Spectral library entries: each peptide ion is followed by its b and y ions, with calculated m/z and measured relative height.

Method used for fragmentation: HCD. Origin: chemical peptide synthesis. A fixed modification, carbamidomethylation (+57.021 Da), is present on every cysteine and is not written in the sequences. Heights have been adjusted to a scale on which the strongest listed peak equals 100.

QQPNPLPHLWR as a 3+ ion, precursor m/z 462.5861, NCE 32
175.119=7 "y1"; 257.124=7 "b2"; 306.174=8 "y4^2"; 354.701=31 "y5^2"; 361.198=6 "y2"; 411.243=2 "y6^2"; 459.769=11 "y7^2"; 468.220=8 "b4";
474.282=12 "y3"; 516.791=5 "y8^2"; 565.317=2 "y9^2"; 611.341=10 "y4"; 708.394=100 "y5"; 821.478=4 "y6"; 918.531=34 "y7"; 1032.574=3 "y8"

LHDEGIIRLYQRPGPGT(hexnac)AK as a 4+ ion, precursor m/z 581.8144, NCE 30
147.113=11 "y1"; 218.150=5 "y2"; 251.150=100 "b2"; 366.177=18 "b3"; 467.759=2 "b8^2"; 495.220=7 "b4"; 531.295=34 "b13^3"; 557.796=4 "y9^2";
653.693=4 "y16^3"; 692.036=8 "y17^3"; 747.912=5 "b12^2"; 915.515=2 "y15^2"

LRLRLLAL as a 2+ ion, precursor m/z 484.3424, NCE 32
132.102=9 "y1"; 203.139=10 "y2"; 270.192=7 "b2"; 326.734=2 "b5^2"; 383.277=4 "b3"; 418.795=5 "b7^2"; 427.800=100 "y7^2"; 585.408=3 "y5";
698.492=13 "y6"

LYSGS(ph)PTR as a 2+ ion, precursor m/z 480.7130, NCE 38
175.119=100 "y1"; 276.167=6 "y2"; 277.155=17 "b2"; 373.219=97 "y3"; 424.171=9 "y7^2"; 684.271=50 "y6"; 685.259=8 "b6"; 847.335=12 "y7"

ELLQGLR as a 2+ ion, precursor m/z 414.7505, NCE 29
175.119=22 "y1"; 237.145=2 "y4^2"; 243.134=25 "b2"; 288.203=3 "y2"; 293.687=7 "y5^2"; 345.224=87 "y3"; 473.283=100 "y4"; 586.367=91 "y5";
699.451=2 "y6"